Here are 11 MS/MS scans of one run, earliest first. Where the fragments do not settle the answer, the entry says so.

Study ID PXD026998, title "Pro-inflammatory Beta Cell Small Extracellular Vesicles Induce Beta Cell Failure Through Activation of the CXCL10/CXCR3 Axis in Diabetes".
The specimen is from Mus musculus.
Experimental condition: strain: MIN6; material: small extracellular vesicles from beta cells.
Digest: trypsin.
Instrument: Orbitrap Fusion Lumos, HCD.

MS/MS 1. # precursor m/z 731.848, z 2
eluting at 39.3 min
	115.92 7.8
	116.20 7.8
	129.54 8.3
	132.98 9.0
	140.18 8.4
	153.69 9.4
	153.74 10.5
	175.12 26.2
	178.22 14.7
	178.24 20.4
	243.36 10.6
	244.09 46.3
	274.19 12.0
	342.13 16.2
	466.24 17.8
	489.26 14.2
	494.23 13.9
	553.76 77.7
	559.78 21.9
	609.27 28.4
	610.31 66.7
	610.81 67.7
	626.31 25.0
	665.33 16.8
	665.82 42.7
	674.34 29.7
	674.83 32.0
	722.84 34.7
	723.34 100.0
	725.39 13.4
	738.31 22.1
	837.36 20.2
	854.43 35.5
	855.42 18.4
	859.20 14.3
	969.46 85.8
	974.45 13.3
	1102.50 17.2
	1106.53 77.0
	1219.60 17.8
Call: N(+0.98)QLHDEVHQWR [very likely, 95%]
Modifications: deamidation on N1
Interpreted peaks: 723.34: precursor-NH3 2+, 969.46: y7, 553.76: y8 2+, 1106.53: y8, 610.81: y9 2+ isotope, 610.31: y9 2+, 244.09: b2, 665.82: y10-NH3 2+, 854.43: y6, 722.84: precursor-H2O 2+, 674.34: y10 2+, 609.27: b5, 175.12: y1, 626.31: y4, 738.31: b6, 837.36: b7, 466.24: a4, 1219.60: y9, 1102.50: b9, 665.33: y10-H2O 2+, 489.26: y3, 494.23: b4, 725.39: y5, 974.45: b8

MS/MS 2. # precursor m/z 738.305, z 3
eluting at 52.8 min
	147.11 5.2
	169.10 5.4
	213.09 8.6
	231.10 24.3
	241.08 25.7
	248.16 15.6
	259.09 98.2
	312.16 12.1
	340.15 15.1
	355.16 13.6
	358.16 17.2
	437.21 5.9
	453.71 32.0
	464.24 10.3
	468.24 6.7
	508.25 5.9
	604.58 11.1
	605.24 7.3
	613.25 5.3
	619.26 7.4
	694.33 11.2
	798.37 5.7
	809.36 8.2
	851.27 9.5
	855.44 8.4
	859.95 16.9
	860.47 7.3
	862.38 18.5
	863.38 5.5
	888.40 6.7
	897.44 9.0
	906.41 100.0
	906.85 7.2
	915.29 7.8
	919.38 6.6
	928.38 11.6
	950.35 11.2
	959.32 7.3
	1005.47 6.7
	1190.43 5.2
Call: EEVPAADLSDQVPDTESETK, carrying an iron(III) ion in place of three protons (+52.911 Da) at an undetermined site [toss-up, 40%]; alternatively something unlisted [toss-up, 60%]
Interpreted peaks: 906.41: y8, 259.09: b2, 453.71: y8 2+, 241.08: b2-H2O, 231.10: a2, 358.16: b3, 248.16: y2, 340.15: b3-H2O, 312.16: int. VPD, 928.38: y17 2+, 694.33: y6, 464.24: y4, 213.09: int. PD, 809.36: y7, 619.26: y17 3+, 1005.47: y9, 888.40: y8-H2O, 437.21: b4-H2O, 508.25: b5-H2O, 169.10: int. PA, 147.11: y1, 1190.43: b11-H2O

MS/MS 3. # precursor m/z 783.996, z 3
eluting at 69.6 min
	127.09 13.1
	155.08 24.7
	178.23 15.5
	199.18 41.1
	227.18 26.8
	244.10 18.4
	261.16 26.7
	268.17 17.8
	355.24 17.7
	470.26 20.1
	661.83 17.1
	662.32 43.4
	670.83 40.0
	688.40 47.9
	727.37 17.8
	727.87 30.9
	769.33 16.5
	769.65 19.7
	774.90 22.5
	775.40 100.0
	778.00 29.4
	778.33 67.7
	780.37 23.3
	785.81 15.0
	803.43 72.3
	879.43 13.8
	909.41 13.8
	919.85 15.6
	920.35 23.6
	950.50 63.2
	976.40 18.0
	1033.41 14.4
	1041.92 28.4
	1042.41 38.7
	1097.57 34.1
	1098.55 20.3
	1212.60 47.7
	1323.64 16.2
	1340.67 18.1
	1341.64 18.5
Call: GPIMLDEVEC(+57.02)TGTESSLASC(+57.02)R with a calcium ion in place of two protons (+37.947 Da); the site is not settled [toss-up, 40%]; alternatively something unlisted [toss-up, 60%]
Interpreted peaks: 778.33: precursor-NH3 3+, 778.00: precursor-H2O 3+, 1041.92: y18 2+, 155.08: b2, 920.35: y16 2+ isotope, 780.37: y7, 976.40: y17 2+, 268.17: b3, 919.85: y16 2+, 1033.41: y18-NH3 2+, 909.41: y8, 127.09: a2

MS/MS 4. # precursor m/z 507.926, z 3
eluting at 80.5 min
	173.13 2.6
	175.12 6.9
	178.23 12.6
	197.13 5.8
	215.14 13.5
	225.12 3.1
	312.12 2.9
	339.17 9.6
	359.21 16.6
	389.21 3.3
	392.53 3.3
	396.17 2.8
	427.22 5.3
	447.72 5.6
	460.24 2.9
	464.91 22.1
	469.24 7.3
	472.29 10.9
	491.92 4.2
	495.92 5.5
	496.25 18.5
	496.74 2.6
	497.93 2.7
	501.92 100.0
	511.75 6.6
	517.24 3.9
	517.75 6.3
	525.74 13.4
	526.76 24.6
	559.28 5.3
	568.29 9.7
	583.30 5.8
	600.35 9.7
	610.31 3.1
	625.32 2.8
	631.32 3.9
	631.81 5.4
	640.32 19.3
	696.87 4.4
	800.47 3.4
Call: ELNLDVSIQLPSR plus a calcium ion in place of two protons (+37.947 Da), site not determined [very likely, 90%]
Interpreted peaks: 501.92: precursor-H2O 3+, 526.76: y9 2+, 464.91: y12 3+, 640.32: y11 2+, 359.21: y3, 215.14: a2, 472.29: y4, 600.35: y5, 339.17: b3-H2O, 175.12: y1, 517.75: y9-H2O 2+, 583.30: y10 2+, 631.81: y11-NH3 2+, 427.22: y11 3+, 696.87: y12 2+, 631.32: y11-H2O 2+, 225.12: b2-H2O

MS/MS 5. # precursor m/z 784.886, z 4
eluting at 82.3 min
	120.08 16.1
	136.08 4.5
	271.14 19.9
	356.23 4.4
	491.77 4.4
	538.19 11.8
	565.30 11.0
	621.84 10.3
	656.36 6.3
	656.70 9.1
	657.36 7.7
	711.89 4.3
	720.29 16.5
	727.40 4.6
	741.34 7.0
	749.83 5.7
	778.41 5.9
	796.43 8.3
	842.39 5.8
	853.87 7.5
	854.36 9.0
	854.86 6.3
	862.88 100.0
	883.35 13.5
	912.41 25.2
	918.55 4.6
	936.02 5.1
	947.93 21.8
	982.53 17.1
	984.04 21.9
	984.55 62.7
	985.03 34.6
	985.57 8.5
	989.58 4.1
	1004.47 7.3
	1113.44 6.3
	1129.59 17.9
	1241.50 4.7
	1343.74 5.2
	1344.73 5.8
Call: VLGPYVDGLSQLAVTSFEDIESLM(+15.99)SEGNK and a sodium ion in place of a proton (+21.982 Da), position not fixed by the fragments [toss-up, 40%]; alternatively something unlisted [toss-up, 60%]
Interpreted peaks: 862.88: y15 2+, 912.41: y16 2+, 947.93: y17 2+, 1129.59: b11, 120.08: immonium F, 854.36: y15-NH3 2+, 853.87: y15-H2O 2+, 1004.47: y18 2+, 136.08: immonium Y

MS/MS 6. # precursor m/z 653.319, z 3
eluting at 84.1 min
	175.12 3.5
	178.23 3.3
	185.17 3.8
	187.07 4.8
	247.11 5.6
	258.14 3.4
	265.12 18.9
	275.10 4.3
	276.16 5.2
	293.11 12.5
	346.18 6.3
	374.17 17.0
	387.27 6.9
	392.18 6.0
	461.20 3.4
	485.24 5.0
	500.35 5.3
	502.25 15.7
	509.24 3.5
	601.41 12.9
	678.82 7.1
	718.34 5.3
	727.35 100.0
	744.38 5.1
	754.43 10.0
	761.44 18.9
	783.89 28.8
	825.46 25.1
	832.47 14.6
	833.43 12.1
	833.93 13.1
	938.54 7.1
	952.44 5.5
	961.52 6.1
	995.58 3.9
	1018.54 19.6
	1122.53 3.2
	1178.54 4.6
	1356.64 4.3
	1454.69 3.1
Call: EYVLPSFEVQLEPEEK and a sodium ion in place of a proton (+21.982 Da), position not fixed by the fragments [very likely, 90%]
Interpreted peaks: 727.35: y12 2+, 783.89: y13 2+, 265.12: a2, 374.17: b3-H2O, 502.25: y4, 293.11: b2, 678.82: y11 2+, 392.18: b3, 718.34: y12-H2O 2+, 276.16: y2, 744.38: y6, 1356.64: y11, 275.10: b2-H2O, 258.14: y2-H2O, 1122.53: y9

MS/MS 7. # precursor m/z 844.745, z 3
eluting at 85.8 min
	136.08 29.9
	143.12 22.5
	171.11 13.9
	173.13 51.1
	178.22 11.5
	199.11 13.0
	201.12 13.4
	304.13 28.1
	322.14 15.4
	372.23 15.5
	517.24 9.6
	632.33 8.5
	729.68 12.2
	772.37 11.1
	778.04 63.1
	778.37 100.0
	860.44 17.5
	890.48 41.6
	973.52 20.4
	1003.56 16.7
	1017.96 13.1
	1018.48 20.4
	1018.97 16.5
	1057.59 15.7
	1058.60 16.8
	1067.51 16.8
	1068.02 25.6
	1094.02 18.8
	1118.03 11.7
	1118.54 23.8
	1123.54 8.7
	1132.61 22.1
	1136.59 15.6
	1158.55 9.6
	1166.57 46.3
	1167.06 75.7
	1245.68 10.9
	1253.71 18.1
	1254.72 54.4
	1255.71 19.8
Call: SIPTVNENLENYYLEVNELEK with a sodium ion in place of a proton (+21.982 Da); the site is not settled [toss-up, 40%]; alternatively something unlisted [toss-up, 60%]
Interpreted peaks: 778.37: y19 3+ isotope, 778.04: y19 3+, 173.13: a2, 1166.57: y19 2+, 136.08: immonium Y, 973.52: y8, 860.44: y7, 1067.51: y17 2+, 1136.59: y9, 201.12: b2, 1017.96: y16 2+, 1118.03: y18 2+, 632.33: y5

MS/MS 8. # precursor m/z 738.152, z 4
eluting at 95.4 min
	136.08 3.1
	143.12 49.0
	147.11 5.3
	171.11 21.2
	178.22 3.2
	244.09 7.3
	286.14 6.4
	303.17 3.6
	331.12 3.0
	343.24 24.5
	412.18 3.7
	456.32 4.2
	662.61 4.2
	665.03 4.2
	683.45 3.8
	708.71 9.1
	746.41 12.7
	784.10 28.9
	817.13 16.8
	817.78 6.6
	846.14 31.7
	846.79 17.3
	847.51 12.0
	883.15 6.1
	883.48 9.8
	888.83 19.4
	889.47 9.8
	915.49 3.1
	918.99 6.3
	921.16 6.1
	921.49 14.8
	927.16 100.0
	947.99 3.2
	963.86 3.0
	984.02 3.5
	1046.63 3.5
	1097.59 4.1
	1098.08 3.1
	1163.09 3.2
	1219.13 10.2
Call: AVDQSVLLMRPEAELSAATVYNLLPVK with a sodium ion in place of a proton (+21.982 Da) (unlocalised) [very likely, 90%]
Interpreted peaks: 927.16: y25 3+, 143.12: a2, 846.14: y23 3+, 784.10: y21 3+, 343.24: y3, 171.11: b2, 888.83: y24 3+, 817.13: y22 3+, 746.41: y20 3+, 708.71: y19 3+, 244.09: int. DQ, 286.14: b3, 918.99: y17 2+, 147.11: y1, 665.03: y18 3+, 456.32: y4, 683.45: y6, 1046.63: y9, 136.08: immonium Y, 331.12: int. DQS

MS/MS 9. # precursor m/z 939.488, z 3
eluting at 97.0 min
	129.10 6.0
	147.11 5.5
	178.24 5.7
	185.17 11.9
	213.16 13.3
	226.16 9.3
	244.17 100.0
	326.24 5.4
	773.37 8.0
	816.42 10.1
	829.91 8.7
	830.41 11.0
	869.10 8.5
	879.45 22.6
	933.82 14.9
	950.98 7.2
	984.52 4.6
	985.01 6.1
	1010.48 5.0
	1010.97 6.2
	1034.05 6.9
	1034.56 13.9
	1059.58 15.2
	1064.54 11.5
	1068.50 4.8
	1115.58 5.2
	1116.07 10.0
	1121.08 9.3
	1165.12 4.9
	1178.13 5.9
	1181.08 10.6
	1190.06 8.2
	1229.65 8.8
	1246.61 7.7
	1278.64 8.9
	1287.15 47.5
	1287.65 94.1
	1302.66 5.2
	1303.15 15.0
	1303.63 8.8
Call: IVLLDESFHPLNELVPLVYVEDPK with a calcium ion in place of two protons (+37.947 Da); the site is not settled [very likely, 90%]
Interpreted peaks: 244.17: y2, 1287.65: b22 2+ isotope, 1287.15: b22 2+, 879.45: b15 2+, 1059.58: y9, 933.82: precursor-NH3 3+, 213.16: b2, 185.17: a2, 830.41: b14 2+ isotope, 1116.07: b19 2+ isotope, 226.16: y2-H2O, 1278.64: b22-NH3 2+, 1229.65: b21 2+, 829.91: b14 2+, 773.37: b13 2+, 1034.05: b18 2+, 129.10: y1-H2O, 147.11: y1, 326.24: b3, 1115.58: b19 2+, 1302.66: b11, 1165.12: b20 2+, 984.52: b17 2+

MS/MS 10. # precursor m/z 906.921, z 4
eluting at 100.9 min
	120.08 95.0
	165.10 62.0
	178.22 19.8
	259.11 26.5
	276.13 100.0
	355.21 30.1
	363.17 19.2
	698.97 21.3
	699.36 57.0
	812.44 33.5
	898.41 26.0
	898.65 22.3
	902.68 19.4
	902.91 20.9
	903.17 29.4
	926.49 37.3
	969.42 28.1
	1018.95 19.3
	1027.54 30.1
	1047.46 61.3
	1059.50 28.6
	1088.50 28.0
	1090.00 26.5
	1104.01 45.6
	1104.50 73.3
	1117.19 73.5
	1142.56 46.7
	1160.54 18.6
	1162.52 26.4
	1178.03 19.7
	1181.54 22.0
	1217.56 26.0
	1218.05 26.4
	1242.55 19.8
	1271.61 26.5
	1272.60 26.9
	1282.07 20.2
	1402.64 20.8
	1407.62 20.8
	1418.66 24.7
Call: FQSSAVMALQEAC(+57.02)EAYLVGLFEDTNLC(+57.02)AIHAK + a calcium ion in place of two protons (+37.947 Da) (site open) [toss-up, 40%]; alternatively something unlisted [toss-up, 60%]
Interpreted peaks: 276.13: b2, 120.08: immonium F, 1117.19: y30 3+, 699.36: y6, 1142.56: y10, 926.49: y8, 812.44: y7, 355.21: y3, 1027.54: y9, 1271.61: y11, 259.11: b2-NH3, 1418.66: y12, 1181.54: y20 2+, 902.68: precursor-NH3 4+, 363.17: b3

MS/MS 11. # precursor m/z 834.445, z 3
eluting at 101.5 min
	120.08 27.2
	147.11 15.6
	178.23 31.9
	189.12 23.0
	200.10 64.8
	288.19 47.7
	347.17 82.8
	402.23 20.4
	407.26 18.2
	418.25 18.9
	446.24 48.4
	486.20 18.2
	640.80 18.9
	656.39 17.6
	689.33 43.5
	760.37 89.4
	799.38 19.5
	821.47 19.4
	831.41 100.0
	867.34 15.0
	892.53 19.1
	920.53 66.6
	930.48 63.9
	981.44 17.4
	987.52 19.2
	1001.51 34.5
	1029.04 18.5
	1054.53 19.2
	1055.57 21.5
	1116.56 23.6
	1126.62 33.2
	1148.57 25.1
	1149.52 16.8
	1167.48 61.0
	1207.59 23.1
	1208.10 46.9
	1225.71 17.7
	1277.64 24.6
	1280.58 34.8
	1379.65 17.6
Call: AQFVPLPVSVSVEFAVAATD(-18.01)C(+57.02)IAK [toss-up, 45%]; alternatively AQFVPLPVSVSVEFAVAAT(-18.01)DC(+57.02)IAK [toss-up, 45%]
Same sequence; the site is what is uncertain.
Interpreted peaks under the best match: 831.41: y8, 760.37: y7, 347.17: b3, 200.10: b2, 930.48: y9, 446.24: b4, 689.33: y6, 1001.51: y10, 120.08: immonium F, 1148.57: y11, 1277.64: y12, 418.25: a4, 407.26: int. VPLP, 656.39: b6, 147.11: y1